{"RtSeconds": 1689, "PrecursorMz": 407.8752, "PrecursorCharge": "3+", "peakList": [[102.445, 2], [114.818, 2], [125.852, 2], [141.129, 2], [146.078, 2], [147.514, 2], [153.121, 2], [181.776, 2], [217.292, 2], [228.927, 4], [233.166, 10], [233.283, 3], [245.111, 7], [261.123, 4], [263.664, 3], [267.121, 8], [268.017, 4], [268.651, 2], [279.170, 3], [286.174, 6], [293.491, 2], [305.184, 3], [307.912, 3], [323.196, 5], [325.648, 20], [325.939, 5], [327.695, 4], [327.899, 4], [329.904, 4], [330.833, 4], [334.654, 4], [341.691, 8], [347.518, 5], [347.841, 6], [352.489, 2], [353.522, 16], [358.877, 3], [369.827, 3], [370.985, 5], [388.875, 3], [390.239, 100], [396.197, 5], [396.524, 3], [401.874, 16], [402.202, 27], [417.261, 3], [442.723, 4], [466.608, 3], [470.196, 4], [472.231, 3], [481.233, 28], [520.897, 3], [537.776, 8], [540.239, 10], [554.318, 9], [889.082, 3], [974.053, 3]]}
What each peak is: 540.239 y4, 334.654 y5²⁺, 481.233 y7²⁺, 537.776 y8²⁺, 417.261 b3, 554.318 b4, 341.691 b5²⁺, 442.723 b7²⁺, 325.648 y5-H2O²⁺, 472.231 y7-H2O²⁺, 233.166 a2, 401.874 p-H2O³⁺, 402.202 p-NH3³⁺
Peptide: FIRHQSDRY (firm)
Mods: none
Molecular formula: C54H80N18O15
Calculated mass: 1220.6051 Da
Precursor mass error: -1.0 ppm
Matched intensity: 36%
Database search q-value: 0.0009
Protein's organism: Homo sapiens
Residues whose order the peaks leave open: S6-D7, R8-Y9

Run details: Sample organism: Homo sapiens. Sample details: material: peripheral blood mononuclear cells; clinical group: acute myeloid leukemia; extract: HLA-bound peptides (immunoprecipitation). Protease: none. Ion dissociation was performed by CID.